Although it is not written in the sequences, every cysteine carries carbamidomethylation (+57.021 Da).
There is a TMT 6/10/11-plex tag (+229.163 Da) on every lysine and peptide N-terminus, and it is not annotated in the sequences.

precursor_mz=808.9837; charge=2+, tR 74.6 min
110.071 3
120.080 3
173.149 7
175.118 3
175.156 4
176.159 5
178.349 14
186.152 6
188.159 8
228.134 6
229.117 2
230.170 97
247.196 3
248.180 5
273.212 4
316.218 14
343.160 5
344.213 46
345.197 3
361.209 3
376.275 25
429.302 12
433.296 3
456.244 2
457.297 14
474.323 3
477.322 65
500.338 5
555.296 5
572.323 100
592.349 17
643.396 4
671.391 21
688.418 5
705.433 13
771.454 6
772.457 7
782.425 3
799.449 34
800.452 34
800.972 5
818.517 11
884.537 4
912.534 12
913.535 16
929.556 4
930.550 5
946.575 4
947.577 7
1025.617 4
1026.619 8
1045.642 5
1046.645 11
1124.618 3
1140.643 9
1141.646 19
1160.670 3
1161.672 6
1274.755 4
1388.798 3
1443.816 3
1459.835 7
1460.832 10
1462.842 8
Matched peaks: internal VQ = 228.134, internal LD = 229.117, cleaved tag = 230.170, a1 = 316.218, internal DVQ = 343.160, b1 = 344.213, y1 = 376.275, a2 = 429.302, internal LDVQ = 456.244, b2 = 457.297, y2 = 477.322, b3-NH3 = 555.296, b3 = 572.323, y3 = 592.349, a4 = 643.396, b4 = 671.391, y4 = 705.433, a5 = 771.454, b5-NH3 = 782.425, b5 = 799.449, b5 iso1 = 800.452, y5 = 818.517, a6 = 884.537, b6 = 912.534, y6-NH3 = 929.556, y6 = 946.575, b7 = 1025.617, y7 = 1045.642, b8 = 1140.643, y8 = 1160.670
Putative IDs:
- NLDVQLLDTK (confidence 99%)
Elemental formula: C66[13C]8H127N15[15N]2O22 | Monoisotopic mass: 1615.9551 Da | Error: -1.4 ppm | Cleavages seen: 9 of 9 | Precursor neutral mass: 1615.953 Da | Stretches of unproven order: none

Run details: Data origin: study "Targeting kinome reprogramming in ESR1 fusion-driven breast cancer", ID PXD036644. Organisms in this study: Homo sapiens and Mus musculus. Experimental condition: material: patient-derived xenograft tumor; clinical group: ER-positive breast cancer; fraction: 04. Enzyme: trypsin. MS/MS on LTQ Orbitrap, fragmentation by HCD.